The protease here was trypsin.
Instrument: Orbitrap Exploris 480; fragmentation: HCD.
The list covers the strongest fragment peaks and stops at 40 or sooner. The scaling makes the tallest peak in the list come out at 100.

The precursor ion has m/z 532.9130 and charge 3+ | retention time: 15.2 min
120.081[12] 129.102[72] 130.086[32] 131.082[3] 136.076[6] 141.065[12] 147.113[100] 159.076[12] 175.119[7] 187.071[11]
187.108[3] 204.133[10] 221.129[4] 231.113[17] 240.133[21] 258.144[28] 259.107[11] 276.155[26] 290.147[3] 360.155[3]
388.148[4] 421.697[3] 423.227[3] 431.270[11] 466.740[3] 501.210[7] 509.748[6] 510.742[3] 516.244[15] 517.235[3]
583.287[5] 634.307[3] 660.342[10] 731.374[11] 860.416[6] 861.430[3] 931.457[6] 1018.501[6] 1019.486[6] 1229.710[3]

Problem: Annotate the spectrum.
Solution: Imm-F at 120.08, y1-H2O at 129.10, y1-NH3 at 130.09, y1 at 147.11, a2 at 159.08, b2 at 187.07, y3 at 431.27, y10++ at 509.75, y11++ at 583.29, y6 at 660.34, y7 at 731.37, y8 at 860.42, y9 at 931.46, y10 at 1018.50

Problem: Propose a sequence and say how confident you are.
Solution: ADGSTFSAEAGGDQRK (confidence 99%)

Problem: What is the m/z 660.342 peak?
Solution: The annotation at m/z 660.342 is y6, which stands for the last 6 residues (GGDQRK), charge 1+.

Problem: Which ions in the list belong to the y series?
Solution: y1, y3, y6, y7, y8, y9, y10 and y11.

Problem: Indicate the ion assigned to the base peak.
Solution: Assignment for m/z 147.113: y1, i.e. the last residue (K), charge 1+.